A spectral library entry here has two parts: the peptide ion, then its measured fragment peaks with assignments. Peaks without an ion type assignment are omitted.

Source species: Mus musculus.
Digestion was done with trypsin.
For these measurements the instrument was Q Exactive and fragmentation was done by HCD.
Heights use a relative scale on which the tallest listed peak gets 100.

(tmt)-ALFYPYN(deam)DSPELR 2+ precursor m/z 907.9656
112.087	4	R-NH3 immonium
120.081	10	F immonium
136.076	8	Y immonium
157.097	3	internal-SP-CO
157.108	3	y1-H2O
158.092	15	y1-NH3
175.119	52	y1
185.092	4	internal-SP
199.107	5	internal-PE-CO
227.102	14	internal-PE
230.170	85	whole tag
271.176	12	y2-NH3
273.212	40	a1
288.203	69	y2
296.123	4	internal-SPE-H2O
300.119	4	internal-DSP
301.207	92	b1
314.134	10	internal-SPE
340.185	6	internal-PEL
386.296	23	a2
414.291	92	b2
491.176	5	internal-PYN(deam)D
497.271	9	y4-NH3
514.298	11	y4
533.365	26	a3
561.359	87	b3
583.319	6	y5-H2O
584.301	5	y5-NH3
601.330	100	y5
696.427	18	a4
699.333	3	y6-NH3
716.356	40	y6
724.422	32	b4
814.356	4	y7-NH3
831.383	13	y7
1091.500	7	y9
1099.562	3	b7
1214.598	4	b8
1401.636	3	y11
Estimated confidence: almost certain